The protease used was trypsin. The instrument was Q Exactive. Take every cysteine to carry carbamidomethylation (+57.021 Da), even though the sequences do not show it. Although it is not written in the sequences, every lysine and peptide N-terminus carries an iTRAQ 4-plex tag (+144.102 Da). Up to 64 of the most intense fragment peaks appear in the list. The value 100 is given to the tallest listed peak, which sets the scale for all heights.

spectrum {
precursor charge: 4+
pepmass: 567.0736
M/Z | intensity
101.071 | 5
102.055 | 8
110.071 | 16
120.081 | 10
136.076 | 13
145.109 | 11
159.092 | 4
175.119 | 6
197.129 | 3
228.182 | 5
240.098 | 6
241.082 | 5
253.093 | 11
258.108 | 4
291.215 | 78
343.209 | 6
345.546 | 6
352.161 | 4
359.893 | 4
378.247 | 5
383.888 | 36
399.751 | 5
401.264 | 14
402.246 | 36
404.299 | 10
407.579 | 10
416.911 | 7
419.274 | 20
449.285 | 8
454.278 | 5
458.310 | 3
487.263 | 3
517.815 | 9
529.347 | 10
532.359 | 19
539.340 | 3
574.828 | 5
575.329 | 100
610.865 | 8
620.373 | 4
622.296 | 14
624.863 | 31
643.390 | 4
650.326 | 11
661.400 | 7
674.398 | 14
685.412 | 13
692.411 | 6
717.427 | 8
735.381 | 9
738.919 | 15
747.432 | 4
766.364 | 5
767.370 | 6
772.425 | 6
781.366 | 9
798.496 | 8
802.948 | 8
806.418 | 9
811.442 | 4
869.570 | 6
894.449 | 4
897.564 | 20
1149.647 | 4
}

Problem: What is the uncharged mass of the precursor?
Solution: 2264.265 Da, calculated as (m/z − 1.00728) × 4.

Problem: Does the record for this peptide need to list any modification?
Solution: No modification to report.

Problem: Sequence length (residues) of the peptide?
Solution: Peptide length = 17 residues.

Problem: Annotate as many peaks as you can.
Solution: y1+ +K = 291.22 | y2+ +Q = 419.27 | y3+ +L = 532.36 | y4+ +E = 661.40 | b5+ = 685.41 | b5++ = 343.21 | b6+ +L = 798.50 | b6++ = 399.75 | b7+ +V = 897.56 | b7++ = 449.29 | b8++ +H = 517.82 | b8+++ = 345.55 | b9+ +D = 1149.65 | b9++ = 575.33 | b9+++ = 383.89 | b10++ +V = 624.86 | b10+++ = 416.91 | b11++ +V = 674.40 | b12++ +E = 738.92 | b13++ +Q = 802.95 | y2-H2O+ = 401.26 | y2-NH3+ = 402.25 | y4-H2O+ = 643.39 | y5-NH3+ = 772.43 | a7+ = 869.57 | internal EQ-H2O = 240.10 | internal HD = 253.09 | internal EQ = 258.11 | internal VHD = 352.16 | imm Q = 101.07 | imm E = 102.06 | imm H = 110.07 | tag ion = 145.11

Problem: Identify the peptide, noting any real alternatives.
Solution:
* RVGIDLVHDVVEQELQK, firm

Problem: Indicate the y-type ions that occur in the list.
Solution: y1, y2, y3 and y4.

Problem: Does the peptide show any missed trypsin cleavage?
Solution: The sequence shows 1: after R1.

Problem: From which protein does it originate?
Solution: Tektin-1 (Tekt1, Q9DAJ2), residues 122 to 138.

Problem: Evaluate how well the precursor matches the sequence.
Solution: The calculated value is m/z 567.0756, and the resulting error is -3.5 ppm.